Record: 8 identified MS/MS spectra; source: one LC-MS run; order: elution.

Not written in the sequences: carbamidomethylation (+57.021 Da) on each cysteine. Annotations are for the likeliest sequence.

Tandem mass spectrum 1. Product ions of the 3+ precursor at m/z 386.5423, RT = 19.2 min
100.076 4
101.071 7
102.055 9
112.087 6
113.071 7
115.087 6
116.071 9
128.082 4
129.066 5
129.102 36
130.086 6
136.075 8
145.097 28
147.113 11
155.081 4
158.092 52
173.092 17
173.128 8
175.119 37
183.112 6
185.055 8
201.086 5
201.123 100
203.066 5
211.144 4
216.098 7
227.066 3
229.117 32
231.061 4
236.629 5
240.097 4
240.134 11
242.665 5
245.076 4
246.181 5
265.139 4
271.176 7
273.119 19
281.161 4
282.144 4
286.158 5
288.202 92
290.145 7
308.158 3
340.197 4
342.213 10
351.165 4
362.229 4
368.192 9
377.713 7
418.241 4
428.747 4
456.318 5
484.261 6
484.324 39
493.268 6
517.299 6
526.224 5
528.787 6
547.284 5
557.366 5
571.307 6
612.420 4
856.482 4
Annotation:
ion	m/z
y1	175.119
y4	484.324
y4²⁺	242.665
y5	612.420
y7	856.482
y7²⁺	428.747
y8²⁺	493.268
y9²⁺	528.787
b2	173.092
y1-NH3	158.092
y6-H2O²⁺	362.229
y8-H2O²⁺	484.261
b2-H2O	155.081
a2	145.097
imm E	102.055
imm R-NH3	112.087
Candidate: TAEDEKPLVR (high)
Formula: C49H84N14O18
Precursor error: -3.2 ppm
Precursor neutral mass: 1156.605 Da

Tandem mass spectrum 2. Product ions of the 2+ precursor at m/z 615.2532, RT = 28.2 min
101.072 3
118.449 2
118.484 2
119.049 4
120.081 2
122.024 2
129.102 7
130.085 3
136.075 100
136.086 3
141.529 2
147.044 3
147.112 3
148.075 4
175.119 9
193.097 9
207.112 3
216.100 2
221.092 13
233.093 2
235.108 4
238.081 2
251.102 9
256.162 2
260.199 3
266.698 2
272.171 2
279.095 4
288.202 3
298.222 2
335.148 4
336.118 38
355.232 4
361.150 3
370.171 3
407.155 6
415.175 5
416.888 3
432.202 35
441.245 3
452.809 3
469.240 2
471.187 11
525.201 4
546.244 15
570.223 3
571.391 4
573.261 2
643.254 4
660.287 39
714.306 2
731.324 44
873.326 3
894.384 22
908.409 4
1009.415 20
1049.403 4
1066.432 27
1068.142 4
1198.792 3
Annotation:
ion	m/z
y1	175.119
y2	335.148
y3	432.202
y4	546.244
y5	660.287
y6	731.324
y7	894.384
y8	1009.415
y9	1066.432
b2	221.092
b3	336.118
b5	570.223
y3-NH3	415.175
y5-NH3	643.254
y9-NH3	1049.403
a2	193.097
YA-CO internal	207.112
YA internal	235.108
DY-CO internal	251.102
DY internal	279.095
GDYA internal	407.155
imm Y	136.075
Candidate: YGDYANNPCR (high)
Formula: C51H72N16O18S
Precursor error: -1.0 ppm
Precursor neutral mass: 1228.492 Da

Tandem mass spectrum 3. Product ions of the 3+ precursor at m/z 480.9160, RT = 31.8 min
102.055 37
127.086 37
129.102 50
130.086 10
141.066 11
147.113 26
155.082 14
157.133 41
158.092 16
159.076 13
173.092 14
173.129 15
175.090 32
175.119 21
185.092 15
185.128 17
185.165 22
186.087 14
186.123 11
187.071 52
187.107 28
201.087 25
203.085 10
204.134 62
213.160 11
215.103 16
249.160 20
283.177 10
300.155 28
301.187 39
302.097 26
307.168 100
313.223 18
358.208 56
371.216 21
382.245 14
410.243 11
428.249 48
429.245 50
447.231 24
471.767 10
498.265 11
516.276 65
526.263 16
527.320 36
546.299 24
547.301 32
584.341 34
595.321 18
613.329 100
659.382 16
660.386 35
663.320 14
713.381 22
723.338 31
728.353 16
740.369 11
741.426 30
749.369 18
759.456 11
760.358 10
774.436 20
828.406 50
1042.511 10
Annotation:
ion	m/z
y1	147.113
y2	204.134
y3	301.187
y4	358.208
y5	429.245
y6	516.276
y7	613.329
y7²⁺	307.168
y8	728.353
b3	313.223
b4	428.249
b5	527.320
b6	584.341
b7	713.381
b8	828.406
y1-H2O	129.102
y1-NH3	130.086
y2-H2O	186.123
y2-NH3	187.107
y3-H2O	283.177
y6-H2O	498.265
y7-H2O	595.321
b4-H2O	410.243
GP-CO internal	127.086
SA-H2O internal	141.066
GP internal	155.082
AL-CO internal	157.133
SA internal	159.076
PS internal	185.092
AL internal	185.128
GE internal	187.071
DV internal	215.103
GED internal	302.097
imm E	102.055
Candidate: KALDVGEDPSAGPGK (high)
Formula: C61H101N17O23
Precursor error: +0.4 ppm
Precursor neutral mass: 1439.726 Da
Apparently also in the isolation window: EAVLVNASR/2 at m/z 479.77, with y1 175.119, b2 201.087, b3 300.155, y4 447.231, y5 546.299, y6 659.382

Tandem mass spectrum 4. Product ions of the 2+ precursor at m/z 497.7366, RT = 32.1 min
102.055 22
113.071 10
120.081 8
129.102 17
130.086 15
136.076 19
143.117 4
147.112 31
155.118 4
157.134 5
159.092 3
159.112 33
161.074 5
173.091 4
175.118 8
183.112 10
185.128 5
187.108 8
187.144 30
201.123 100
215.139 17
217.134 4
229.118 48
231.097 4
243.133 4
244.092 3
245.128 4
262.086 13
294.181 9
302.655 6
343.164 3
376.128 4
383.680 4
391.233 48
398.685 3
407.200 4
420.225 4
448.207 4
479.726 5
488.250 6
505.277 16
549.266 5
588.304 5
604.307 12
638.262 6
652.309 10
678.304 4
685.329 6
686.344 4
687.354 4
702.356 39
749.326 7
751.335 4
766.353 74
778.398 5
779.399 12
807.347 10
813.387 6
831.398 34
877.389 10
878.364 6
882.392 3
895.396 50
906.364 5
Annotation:
ion	m/z
y1	147.112
y2	294.181
y3	391.233
y4	505.277
y5	652.309
y6	766.353
y6²⁺	383.680
y7	895.396
y7²⁺	448.207
b2	229.118
b3	343.164
y1-H2O	129.102
y1-NH3	130.086
y4-NH3	488.250
y6-CH4SO	702.356
y6-NH3	749.326
y7-CH4SO	831.398
y7-H2O	877.389
y7-NH3	878.364
a2	201.123
PF-CO internal	217.134
EN internal	244.092
PF internal	245.128
NM(ox) internal	262.086
NM(ox)N internal	376.128
imm E	102.055
imm F	120.081
Candidate: VENM(ox)NPFK (high)
Formula: C43H67N11O14S
Precursor error: -0.3 ppm
Precursor neutral mass: 993.459 Da

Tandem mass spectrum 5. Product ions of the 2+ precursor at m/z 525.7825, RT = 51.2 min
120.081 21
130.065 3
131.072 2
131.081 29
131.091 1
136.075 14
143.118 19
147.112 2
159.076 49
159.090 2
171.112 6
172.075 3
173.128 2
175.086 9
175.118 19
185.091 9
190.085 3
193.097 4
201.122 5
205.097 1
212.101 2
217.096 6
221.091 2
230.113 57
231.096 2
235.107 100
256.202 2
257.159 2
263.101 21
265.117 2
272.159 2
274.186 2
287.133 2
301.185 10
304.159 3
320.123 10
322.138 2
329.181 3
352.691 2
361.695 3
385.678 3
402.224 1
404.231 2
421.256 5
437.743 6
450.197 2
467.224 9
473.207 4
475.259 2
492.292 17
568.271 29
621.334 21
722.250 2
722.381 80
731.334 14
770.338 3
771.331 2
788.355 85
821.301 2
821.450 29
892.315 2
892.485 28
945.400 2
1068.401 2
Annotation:
ion	m/z
y1	175.118
y2	274.186
y3	421.256
y4	492.292
y5	621.334
y6	722.381
y6²⁺	361.695
y7	821.450
y8	892.485
b2	159.076
b3	230.113
b4	329.181
y2-NH3	257.159
y3-NH3	404.231
y6-H2O²⁺	352.691
y7-H2O²⁺	402.224
y8-H2O²⁺	437.743
b3-H2O	212.101
a2	131.081
a4	301.185
AV-CO internal	143.118
AV internal	171.112
VT-CO internal	173.128
VT internal	201.122
TE internal	231.096
AVT internal	272.159
imm F	120.081
Candidate: SAAVTEAFVR (high)
Formula: C46H75N13O15
Precursor error: -0.1 ppm
Precursor neutral mass: 1049.550 Da
Apparently also in the isolation window: DFGYTYER/2 at m/z 525.73, with b2 263.101, y2 304.159, b3 320.123, y3 467.224, y4 568.271, y5 731.334, y6 788.355

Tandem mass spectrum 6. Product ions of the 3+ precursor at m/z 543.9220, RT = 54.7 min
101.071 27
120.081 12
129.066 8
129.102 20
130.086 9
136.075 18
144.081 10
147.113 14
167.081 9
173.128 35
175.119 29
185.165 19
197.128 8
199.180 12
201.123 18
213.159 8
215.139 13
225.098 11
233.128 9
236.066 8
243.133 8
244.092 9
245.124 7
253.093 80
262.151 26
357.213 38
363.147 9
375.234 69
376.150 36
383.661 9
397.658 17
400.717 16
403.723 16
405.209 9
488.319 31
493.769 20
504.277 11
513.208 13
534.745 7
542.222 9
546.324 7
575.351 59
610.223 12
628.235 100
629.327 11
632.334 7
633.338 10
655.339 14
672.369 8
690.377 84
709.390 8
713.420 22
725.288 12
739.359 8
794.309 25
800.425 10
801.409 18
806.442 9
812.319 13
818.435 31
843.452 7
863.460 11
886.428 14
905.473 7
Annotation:
ion	m/z
y1	175.119
y2	262.151
y3	375.234
y4	488.319
y5	575.351
y6	690.377
y7	818.435
y8	905.473
b2	253.093
b4	513.208
b5	628.235
b6	725.288
b6²⁺	363.147
b7	812.319
y2-NH3	245.124
y6-H2O	672.369
y7-H2O	800.425
y7-NH3	801.409
y7-H2O²⁺	400.717
b5-H2O	610.223
b7-H2O	794.309
b7-H2O²⁺	397.658
a2	225.098
SI-CO internal	173.128
SI internal	201.123
QD internal	244.092
PYD internal	376.150
imm Q	101.071
imm Y	136.075
Candidate: DHPYDPSQDSILSR (high)
Formula: C69H104N20O26
Precursor error: +0.7 ppm
Precursor neutral mass: 1628.744 Da
Apparently also in the isolation window: TDKAPAALGPYSQAIK/3 at m/z 544.30, with y1 147.113, y5 546.324, b7 655.339, y6 709.390, y7 806.442, y8 863.460

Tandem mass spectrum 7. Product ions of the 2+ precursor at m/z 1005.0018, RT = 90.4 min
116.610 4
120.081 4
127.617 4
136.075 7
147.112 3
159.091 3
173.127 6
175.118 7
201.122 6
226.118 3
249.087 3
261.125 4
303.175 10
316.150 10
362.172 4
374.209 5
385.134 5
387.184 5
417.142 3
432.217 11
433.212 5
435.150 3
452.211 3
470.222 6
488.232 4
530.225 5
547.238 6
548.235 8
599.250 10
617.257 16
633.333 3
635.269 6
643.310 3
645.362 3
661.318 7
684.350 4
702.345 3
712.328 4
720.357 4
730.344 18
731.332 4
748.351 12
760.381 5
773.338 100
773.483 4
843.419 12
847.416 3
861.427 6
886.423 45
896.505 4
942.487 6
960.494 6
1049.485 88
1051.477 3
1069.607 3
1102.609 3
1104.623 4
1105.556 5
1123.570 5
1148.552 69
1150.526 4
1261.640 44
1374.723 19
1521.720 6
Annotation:
ion	m/z
y1	175.118
y2	303.175
y3	432.217
y4	547.238
y6	773.338
y7	886.423
y8	1049.485
y9	1148.552
y10	1261.640
y11	1374.723
y14²⁺	847.416
b2	201.122
b3	316.150
b4	387.184
b5	488.232
b6	635.269
b7	748.351
b8	861.427
b9	960.494
b10	1123.570
y4-NH3	530.225
b5-H2O	470.222
b6-H2O	617.257
b7-CH4SO	684.350
b7-H2O	730.344
b8-H2O	843.419
b9-CH4SO	896.505
b9-H2O	942.487
b10-H2O	1105.556
a2	173.127
a7	720.357
TM(ox) internal	249.087
M(ox)L internal	261.125
TM(ox)L internal	362.172
M(ox)LL internal	374.209
ATM(ox)L internal	433.212
DATM(ox) internal	435.150
imm Y	136.075
Candidate: SLDATM(ox)LLVYLPEDEQR (high)
Formula: C87H141N21O31S
Precursor error: +3.4 ppm
Precursor neutral mass: 2007.989 Da

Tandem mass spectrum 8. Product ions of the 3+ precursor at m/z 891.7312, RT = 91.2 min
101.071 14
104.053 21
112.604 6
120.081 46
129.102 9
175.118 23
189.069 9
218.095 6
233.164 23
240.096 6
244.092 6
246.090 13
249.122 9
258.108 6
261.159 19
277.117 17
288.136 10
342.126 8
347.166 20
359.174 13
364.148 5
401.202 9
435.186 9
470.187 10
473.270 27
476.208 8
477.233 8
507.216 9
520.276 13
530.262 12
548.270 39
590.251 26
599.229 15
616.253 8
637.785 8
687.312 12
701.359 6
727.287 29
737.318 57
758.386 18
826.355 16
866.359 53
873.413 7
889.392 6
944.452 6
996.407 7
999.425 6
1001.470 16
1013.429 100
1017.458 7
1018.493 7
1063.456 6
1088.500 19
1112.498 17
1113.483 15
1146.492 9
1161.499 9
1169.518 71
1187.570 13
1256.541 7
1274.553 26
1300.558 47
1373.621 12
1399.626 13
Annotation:
ion	m/z
y1	175.118
y3	347.166
y4	476.208
y5	590.251
y6	737.318
y7	866.359
y8	1013.429
y8²⁺	507.216
y9	1112.498
y10	1169.518
y11	1300.558
y12	1399.626
y18²⁺	1063.456
b2	261.159
b4	477.233
b5	548.270
b8	889.392
b9	1017.458
b10	1146.492
b11	1274.553
b12	1373.621
y8-NH3	996.407
b5-H2O	530.262
b11-H2O	1256.541
a2	233.164
a5	520.276
MG internal	189.069
QE-H2O internal	240.096
DQ internal	244.092
FT internal	249.122
QE internal	258.108
FE internal	277.117
VMG internal	288.136
PED internal	342.126
FTD internal	364.148
FTDA internal	435.186
PEDQ internal	470.187
PEDQE internal	599.229
PEDQEQ internal	727.287
imm Q	101.071
imm M	104.053
imm F	120.081
Candidate: LFTDAPEDQEQVMGVFEFNEGDR (high)
Formula: C116H169N29O42S
Precursor error: +0.6 ppm
Precursor neutral mass: 2672.172 Da
Apparently also in the isolation window: NMITGAAQMDGAILVVSGADGPMPQTK/3 at m/z 891.77, with b2 246.090, b3 359.174, y4 473.270, y6 701.359, y7 758.386, y8 873.413, y9 944.452, y10 1001.470, y11 1088.500, b12 1161.499, y12 1187.570

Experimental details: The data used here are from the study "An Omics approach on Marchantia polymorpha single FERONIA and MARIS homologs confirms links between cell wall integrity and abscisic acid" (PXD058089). Source organism: Marchantia polymorpha. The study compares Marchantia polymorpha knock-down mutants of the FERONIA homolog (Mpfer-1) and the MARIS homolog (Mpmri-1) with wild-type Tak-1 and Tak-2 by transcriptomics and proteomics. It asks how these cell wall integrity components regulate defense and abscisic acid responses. The sample: run type: fraction series; material: thallus with rhizoids; pooled conditions: Tak-1, Tak-2, Mpfer-1, Mpmri-1; extract: strong cation exchange fractionation; fraction: SCX fraction 5. Proteolytic enzyme: trypsin. The measurements used Q Exactive Plus as the mass spectrometer and HCD for fragmentation.